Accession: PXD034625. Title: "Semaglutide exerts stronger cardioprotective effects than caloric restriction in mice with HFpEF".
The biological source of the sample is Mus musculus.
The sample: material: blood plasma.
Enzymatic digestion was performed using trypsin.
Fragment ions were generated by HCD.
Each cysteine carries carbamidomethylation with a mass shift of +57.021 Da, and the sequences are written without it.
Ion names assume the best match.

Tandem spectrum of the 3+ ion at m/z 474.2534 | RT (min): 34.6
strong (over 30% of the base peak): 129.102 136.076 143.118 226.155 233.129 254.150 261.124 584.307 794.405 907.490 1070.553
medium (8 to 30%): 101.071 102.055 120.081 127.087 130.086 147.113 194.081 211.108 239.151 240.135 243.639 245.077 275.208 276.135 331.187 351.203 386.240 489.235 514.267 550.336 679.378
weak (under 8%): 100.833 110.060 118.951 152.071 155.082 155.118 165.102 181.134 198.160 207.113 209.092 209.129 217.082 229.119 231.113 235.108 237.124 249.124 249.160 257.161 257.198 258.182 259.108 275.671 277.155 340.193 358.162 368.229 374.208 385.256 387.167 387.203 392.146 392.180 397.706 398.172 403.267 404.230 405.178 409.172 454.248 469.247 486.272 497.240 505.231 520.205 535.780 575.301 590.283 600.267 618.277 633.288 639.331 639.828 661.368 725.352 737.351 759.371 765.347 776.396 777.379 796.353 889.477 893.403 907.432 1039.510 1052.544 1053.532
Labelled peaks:
* 147.11 = y1+ +K
* 275.21 = y2+ +K
* 403.27 = y3+ +Q
* 550.34 = y4+ +F
* 275.67 = y4++
* 679.38 = y5+ +E
* 340.19 = y5++
* 794.41 = y6+ +D
* 397.71 = y6++
* 907.49 = y7+ +L
* 454.25 = y7++
* 1070.55 = y8+ +Y
* 535.78 = y8++
* 584.31 = y9++ +P
* 254.15 = b2+ +[Delta:H(2)C(2)]-VQ
* 351.20 = b3+ +P
* 514.27 = b4+ +Y
* 129.10 = y1-H2O+
* 130.09 = y1-NH3+
* 257.20 = y2-H2O+
* 258.18 = y2-NH3+
* 385.26 = y3-H2O+
* 386.24 = y3-NH3+
* 661.37 = y5-H2O+
* 331.19 = y5-H2O++
* 776.40 = y6-H2O+
* 777.38 = y6-NH3+
* 889.48 = y7-H2O+
* 1052.54 = y8-H2O+
* 1053.53 = y8-NH3+
* 575.30 = y9-H2O++
* 639.33 = y10-H2O++
* 639.83 = y10-NH3++
* 237.12 = b2-NH3+
* 497.24 = b4-NH3+
* 725.35 = b6-NH3+
* 226.16 = a2+
* 486.27 = a4+
* 217.08 = internal-DE-CO
* 229.12 = internal-LD
* 233.13 = internal-PY-CO
* 245.08 = internal-DE
* 249.16 = internal-YL-CO
* 257.16 = internal-QK
* 261.12 = internal-PY
* 276.14 = internal-FQ
* 277.16 = internal-YL
* 358.16 = internal-LDE
* 374.21 = internal-PYL
* 387.17 = internal-EFQ-H2O
* 392.15 = internal-DEF
* 392.18 = internal-YLD
* 404.23 = internal-FQK
* 405.18 = internal-EFQ
* 489.24 = internal-PYLD
* 505.23 = internal-LDEF
* 520.21 = internal-DEFQ
* 618.28 = internal-PYLDE
* 765.35 = internal-PYLDEF
* 101.07 = imm(Q)
* 102.06 = imm(E)
* 120.08 = imm(F)
* 136.08 = imm(Y)
First choice: [Delta:H(2)C(2)]-VQPYLDEFQKK (confidence 90%)
Mods: an acetaldehyde adduct on the N-terminus | Theoretical neutral mass: 1419.7398 Da | Precursor mass error: -1.0 ppm | Matched intensity: 77% | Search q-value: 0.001 | Precursor neutral mass: 1419.738 Da | Order not shown by the fragments: V1-Q2